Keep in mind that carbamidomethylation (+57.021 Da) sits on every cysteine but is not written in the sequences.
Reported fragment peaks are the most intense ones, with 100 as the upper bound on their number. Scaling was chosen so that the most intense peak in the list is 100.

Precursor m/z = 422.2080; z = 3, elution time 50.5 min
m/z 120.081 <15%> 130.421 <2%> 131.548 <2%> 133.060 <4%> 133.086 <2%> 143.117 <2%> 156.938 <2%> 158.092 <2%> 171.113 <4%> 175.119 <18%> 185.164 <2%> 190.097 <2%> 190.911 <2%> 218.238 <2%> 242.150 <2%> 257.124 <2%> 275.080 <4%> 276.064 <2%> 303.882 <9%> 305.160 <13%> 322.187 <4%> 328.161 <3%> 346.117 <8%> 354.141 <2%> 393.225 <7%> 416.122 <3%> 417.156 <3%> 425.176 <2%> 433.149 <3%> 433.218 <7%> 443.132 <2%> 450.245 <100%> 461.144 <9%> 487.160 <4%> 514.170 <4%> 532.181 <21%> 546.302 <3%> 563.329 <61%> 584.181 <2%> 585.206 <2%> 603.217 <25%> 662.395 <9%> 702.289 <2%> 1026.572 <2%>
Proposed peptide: DCGGAAAVLGAFR - 99%
Modified residues: only the fixed ones | Molecular formula: C53H85N17O17S | Theoretical neutral mass: 1263.6030 Da | Protein match: Probable aminopeptidase NPEPL1 (NPEPL1, Q8NDH3) | Location: 283-295 | Taxon: Homo sapiens | Order not fixed by the main ion series: D1-C2, G3-A5
Ions assigned:
  450.245 y(4)
  563.329 y(5)
  603.217 b(7)
  532.181 b(6)
  175.119 y(1)
  120.081 imm F
  305.160 y(2)-NH3
  461.144 b(5)
  662.395 y(6)
  346.117 int. CGGA
  393.225 y(3)
  433.218 y(4)-NH3
  322.187 y(2)
  275.080 int. CGG
  514.170 b(6)-H2O
  171.113 int. AV
  546.302 y(5)-NH3
  433.149 a(5)
  158.092 y(1)-NH3
  257.124 int. GGAA
  276.064 b(2)
  585.206 b(7)-H2O
  443.132 b(5)-H2O
  702.289 b(8)
  242.150 int. AAV
  143.117 int. AV-CO

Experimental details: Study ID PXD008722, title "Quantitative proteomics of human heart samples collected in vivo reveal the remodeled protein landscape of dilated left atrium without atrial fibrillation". The analysed material came from Homo sapiens. Peptides were generated by digestion with trypsin. Note that the data were acquired on Q Exactive with HCD fragmentation.